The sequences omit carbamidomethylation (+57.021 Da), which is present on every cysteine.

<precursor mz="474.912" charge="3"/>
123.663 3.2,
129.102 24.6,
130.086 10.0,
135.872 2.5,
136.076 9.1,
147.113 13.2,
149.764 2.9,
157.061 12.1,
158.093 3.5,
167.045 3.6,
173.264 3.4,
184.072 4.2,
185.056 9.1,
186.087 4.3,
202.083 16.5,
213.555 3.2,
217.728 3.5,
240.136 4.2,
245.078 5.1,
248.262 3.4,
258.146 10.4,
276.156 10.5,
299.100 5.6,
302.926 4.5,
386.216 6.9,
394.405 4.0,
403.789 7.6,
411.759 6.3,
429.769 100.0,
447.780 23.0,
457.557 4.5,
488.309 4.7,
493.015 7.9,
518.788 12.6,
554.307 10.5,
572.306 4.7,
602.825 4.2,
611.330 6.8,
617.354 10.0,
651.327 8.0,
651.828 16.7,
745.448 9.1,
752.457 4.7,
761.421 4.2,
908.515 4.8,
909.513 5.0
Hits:
#1 SNNAGAYKEVIEK (confidence 99%)
Modified residues: none | Formula: C61H99N17O22 | Cleavages seen: 9 of 12 | From protein: Clathrin heavy chain (PBANKA_1434700, A0A509ARS1) | Neutral mass: 1421.714 Da | Residues the ladder does not order: S1-N2, G5-A6, V10-I11
Labelled peaks:
y1-H2O: 129.102
y1-NH3: 130.086
Imm-Y: 136.076
y1: 147.113
b2-H2O: 184.072
b2-NH3: 185.056
b2: 202.083
y2-H2O: 258.146
y2: 276.156
b3-NH3: 299.100
y4: 488.309
y9^2+: 518.788
y10^2+: 554.307
y11^2+: 611.330
y5: 617.354
y6: 745.448
y7: 908.515
y7 isotope: 909.513

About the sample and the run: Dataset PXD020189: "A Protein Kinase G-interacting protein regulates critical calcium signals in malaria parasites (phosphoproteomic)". Organism: Plasmodium berghei ANKA. Proteins separated by SDS-PAGE, 180-220 kDa band excised, in-gel trypsin digestion, TiO2 then Fe-NTA phosphopeptide enrichment; nanoLC C18 90 min gradient, Orbitrap Fusion Lumos DDA with HCD. Recorded for this sample: strain: ANKA. Enzyme used for proteolysis: trypsin. Instrument = Orbitrap Fusion Lumos.